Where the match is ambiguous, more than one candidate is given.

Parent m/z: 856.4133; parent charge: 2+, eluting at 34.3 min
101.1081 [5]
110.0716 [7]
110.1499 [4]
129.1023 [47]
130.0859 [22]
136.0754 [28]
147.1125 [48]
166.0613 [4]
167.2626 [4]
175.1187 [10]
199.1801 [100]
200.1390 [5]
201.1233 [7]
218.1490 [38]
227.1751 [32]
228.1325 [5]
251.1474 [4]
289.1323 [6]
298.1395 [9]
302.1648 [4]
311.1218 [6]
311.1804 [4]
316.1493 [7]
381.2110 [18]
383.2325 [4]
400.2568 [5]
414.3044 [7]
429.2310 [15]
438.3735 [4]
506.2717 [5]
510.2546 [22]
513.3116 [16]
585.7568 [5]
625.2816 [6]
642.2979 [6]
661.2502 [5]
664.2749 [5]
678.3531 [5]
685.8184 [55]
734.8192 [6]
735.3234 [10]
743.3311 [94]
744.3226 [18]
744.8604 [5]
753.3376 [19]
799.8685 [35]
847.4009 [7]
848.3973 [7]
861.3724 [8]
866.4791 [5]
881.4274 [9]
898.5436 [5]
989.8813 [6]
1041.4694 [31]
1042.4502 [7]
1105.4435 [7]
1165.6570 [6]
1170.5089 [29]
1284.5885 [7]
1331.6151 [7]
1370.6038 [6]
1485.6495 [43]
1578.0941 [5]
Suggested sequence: LLN[Deamidated]SLEC[Carbamidomethyl]KQDEYAK (0.99)
Mass error: -0.8 ppm; Explained intensity: 79%; Cleavages seen: 13 of 13; From protein: Armadillo repeat-containing protein 12 (ARMC12, Q5T9G4); Position in protein: 73-86; Taxon: Homo sapiens; Measured neutral mass: 1710.812 Da; Residues the ladder does not order: none
Peaks accounted for: imm. K 101.1081, y1-H2O 129.1023, y1-NH3 130.0859, imm. Y 136.0754, y1 147.1125, a2 199.1801, y2-H2O 200.1390, y2-NH3 201.1233, y2 218.1490, b2 227.1751, C[Carbamidomethyl]K internal 289.1323, LN[Deamidated]S-H2O internal 298.1395, LN[Deamidated]S internal 316.1493, y3 381.2110, b4 429.2310, y4 510.2546, y9^2+ 585.7568, y5 625.2816, y10^2+ 642.2979, y11^2+ 685.8184, y12-NH3^2+ 734.8192, y6-H2O 735.3234, y12^2+ 743.3311, y6 753.3376, y13^2+ 799.8685, p-H2O^2+ 847.4009, y7 881.4274, y8 1041.4694, y9 1170.5089, b11 1331.6151, y12 1485.6495

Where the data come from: The sample was prepared from Homo sapiens. Sample conditions: material: ejaculated spermatozoa. Peptides were generated by digestion with trypsin. Peptides were fragmented with HCD.